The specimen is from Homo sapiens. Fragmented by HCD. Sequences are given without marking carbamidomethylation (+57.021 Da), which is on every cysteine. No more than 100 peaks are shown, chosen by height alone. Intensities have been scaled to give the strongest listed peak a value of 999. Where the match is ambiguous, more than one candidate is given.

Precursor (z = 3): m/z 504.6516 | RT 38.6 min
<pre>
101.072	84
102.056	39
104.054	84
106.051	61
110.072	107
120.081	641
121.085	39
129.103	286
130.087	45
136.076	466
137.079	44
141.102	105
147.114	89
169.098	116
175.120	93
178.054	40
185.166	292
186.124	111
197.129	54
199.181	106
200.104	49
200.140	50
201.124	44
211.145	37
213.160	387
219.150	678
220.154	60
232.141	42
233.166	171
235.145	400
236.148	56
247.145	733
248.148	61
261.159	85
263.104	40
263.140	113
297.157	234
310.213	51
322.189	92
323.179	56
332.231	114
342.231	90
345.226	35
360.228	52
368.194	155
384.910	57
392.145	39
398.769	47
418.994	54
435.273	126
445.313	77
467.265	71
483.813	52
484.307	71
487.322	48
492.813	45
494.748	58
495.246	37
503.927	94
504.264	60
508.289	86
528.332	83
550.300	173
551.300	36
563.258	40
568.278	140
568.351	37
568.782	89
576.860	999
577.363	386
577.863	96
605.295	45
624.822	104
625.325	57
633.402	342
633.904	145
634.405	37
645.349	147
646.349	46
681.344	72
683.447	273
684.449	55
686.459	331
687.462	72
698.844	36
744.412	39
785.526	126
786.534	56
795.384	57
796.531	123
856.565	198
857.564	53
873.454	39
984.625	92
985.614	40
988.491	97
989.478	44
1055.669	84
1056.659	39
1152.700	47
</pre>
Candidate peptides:
1. VFIPAQAVGAIIGKK (99%)
Modified residues: none | Elemental formula: C72H122N18O17 | Theoretical neutral mass: 1510.9235 Da | Share of listed intensity explained: 58% | Cleavages seen: 10 of 14 | Protein match: Insulin-like growth factor 2 mRNA-binding protein 1 (IGF2BP1, Q9NZI8) | Precursor neutral mass: 1510.933 Da
Fragment ions: y1 147.114; y3 332.231; y4 445.313; y7 686.459; y8 785.526; y9 856.565; y10 984.625; y10 2+ 492.813; y11 1055.669; y11 2+ 528.332; y12 1152.700; y12 2+ 576.860; y12 3+ 384.910; y13 2+ 633.402; b2 247.145; b3 360.228; y1-H2O 129.103; y1-NH3 130.087; y10-NH3 2+ 484.307; y12-NH3 2+ 568.351; a2 219.150; int PA-CO 141.102; int PA 169.098; int GK 186.124; int AQ 200.104; int IP 211.145; int FI-CO 233.166; int FI 261.159; int PAQ 297.157; int PAQA 368.194; int PAQAV 467.265; Imm-Q 101.072; Imm-F 120.081; Imm-F isotope 121.085; a2 isotope 220.154; b2 isotope 248.148; y12 2+ isotope 577.363; y12 2+ 2nd isotope 577.863; y13 2+ isotope 633.904; y13 2+ 2nd isotope 634.405; y7 isotope 687.462; y8 isotope 786.534; y9 isotope 857.564